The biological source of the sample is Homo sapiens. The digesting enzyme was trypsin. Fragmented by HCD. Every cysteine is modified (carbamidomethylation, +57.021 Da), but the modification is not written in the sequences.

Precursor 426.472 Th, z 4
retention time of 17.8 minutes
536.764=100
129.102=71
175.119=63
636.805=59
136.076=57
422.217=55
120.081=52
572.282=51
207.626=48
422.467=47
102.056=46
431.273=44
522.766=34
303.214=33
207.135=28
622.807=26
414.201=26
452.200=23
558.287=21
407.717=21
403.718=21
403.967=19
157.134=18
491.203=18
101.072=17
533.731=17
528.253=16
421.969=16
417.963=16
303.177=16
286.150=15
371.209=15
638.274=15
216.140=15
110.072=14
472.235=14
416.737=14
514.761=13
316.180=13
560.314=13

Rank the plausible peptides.
REQLMREEAEQKR
Est. probability: 0.99

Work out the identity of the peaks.
175.12: y1
303.21: y2
431.27: y3
216.14: y3^2
560.31: y4
316.18: y5^2
286.15: b2
407.72: b6^2
536.76: b8^2
572.28: b9^2
636.81: b10^2
207.63: y3-NH3^2
514.76: y8-NH3^2
528.25: b8-NH3^2
421.97: precursor-H2O^4
422.22: precursor-NH3^4
101.07: immonium Q
102.06: immonium E
422.47: precursor-NH3^4 13C

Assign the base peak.
Peak m/z 536.764 -> b8^2: the first 8 residues (REQLMREE), charge 2+.

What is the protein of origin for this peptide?
Caprin-1 (CAPRIN1, Q14444), residues 133 to 145.